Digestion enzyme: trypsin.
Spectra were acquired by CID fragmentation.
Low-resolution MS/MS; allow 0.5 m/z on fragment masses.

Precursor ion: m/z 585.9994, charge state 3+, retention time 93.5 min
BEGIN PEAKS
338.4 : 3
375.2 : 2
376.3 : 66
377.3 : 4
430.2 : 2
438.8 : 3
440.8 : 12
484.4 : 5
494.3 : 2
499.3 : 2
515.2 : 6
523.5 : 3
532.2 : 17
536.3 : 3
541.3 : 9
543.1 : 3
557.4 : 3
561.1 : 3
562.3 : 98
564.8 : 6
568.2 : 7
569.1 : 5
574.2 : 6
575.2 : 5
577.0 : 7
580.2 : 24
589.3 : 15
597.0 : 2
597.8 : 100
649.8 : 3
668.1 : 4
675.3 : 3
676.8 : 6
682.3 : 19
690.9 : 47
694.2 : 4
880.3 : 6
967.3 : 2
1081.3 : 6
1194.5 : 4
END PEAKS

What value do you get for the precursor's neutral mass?
In daltons, 1754.976, from (m/z − 1.00728) × 3.

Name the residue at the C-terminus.
K = lysine.

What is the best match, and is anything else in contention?
[TMT6plex]-TYSLWSNLWK[TMT6plex]
Probability correct: 0.99

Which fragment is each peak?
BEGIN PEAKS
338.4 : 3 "?"
375.2 : 2 "?"
376.3 : 66 "y1+"
377.3 : 4 "y1+ M+1"
430.2 : 2 "?"
438.8 : 3 "y5++"
440.8 : 12 "b5++"
484.4 : 5 "b6++"
494.3 : 2 "b2+"
499.3 : 2 "?"
515.2 : 6 "?"
523.5 : 3 "?"
532.2 : 17 "b7-H2O++ or y6++"
536.3 : 3 "?"
541.3 : 9 "b7++"
543.1 : 3 "?"
557.4 : 3 "?"
561.1 : 3 "?"
562.3 : 98 "y2+"
564.8 : 6 "?"
568.2 : 7 "?"
569.1 : 5 "?"
574.2 : 6 "?"
575.2 : 5 "?"
577.0 : 7 "?"
580.2 : 24 "parent-H2O+++"
589.3 : 15 "?"
597.0 : 2 "?"
597.8 : 100 "b8++"
649.8 : 3 "?"
668.1 : 4 "?"
675.3 : 3 "y3+"
676.8 : 6 "?"
682.3 : 19 "b9-H2O++ or b9-NH3++"
690.9 : 47 "b9++"
694.2 : 4 "b4+"
880.3 : 6 "b5+"
967.3 : 2 "b6+"
1081.3 : 6 "b7+"
1194.5 : 4 "b8+"
END PEAKS

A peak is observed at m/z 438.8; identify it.
The ion observed at m/z 438.8 is y5++. It represents the last 5 residues (SNLWK), charge 2+.